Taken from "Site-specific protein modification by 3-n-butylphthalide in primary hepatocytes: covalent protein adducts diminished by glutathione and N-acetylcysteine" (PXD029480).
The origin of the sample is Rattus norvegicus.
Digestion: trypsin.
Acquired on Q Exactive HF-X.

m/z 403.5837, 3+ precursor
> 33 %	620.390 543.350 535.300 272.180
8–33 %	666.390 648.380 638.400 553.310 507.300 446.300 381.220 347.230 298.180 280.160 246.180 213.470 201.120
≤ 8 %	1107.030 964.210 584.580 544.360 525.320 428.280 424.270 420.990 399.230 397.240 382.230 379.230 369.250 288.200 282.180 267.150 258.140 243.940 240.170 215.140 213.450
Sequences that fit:
1) EIRPGLPVTVK (confidence 99%)
Modifications: none | Chemical formula: C55H97N15O15 | Theoretical neutral mass: 1207.7289 Da | Bonds covered: 6 of 10 | Protein match: Pipecolic acid and sarcosine oxidase (Pipox, F7EUG0) | Species: Rattus norvegicus | Termini: one end was not made by the enzyme | Order taken from the database: E1-R3, P4-G5, V10-K11
Assigned peaks: b5-H2O 535.300; y5 543.350; y5(2+) 272.180; y3 347.230; b5 553.310; b3-H2O 381.220; b6-H2O 648.380; y4 446.300; a6 638.400; y2 246.180; b6 666.390; b3 399.230; y8-NH3(2+) 397.240; a2 215.140; internal-IRPG 424.270; b7(2+) 382.230; y4-H2O 428.280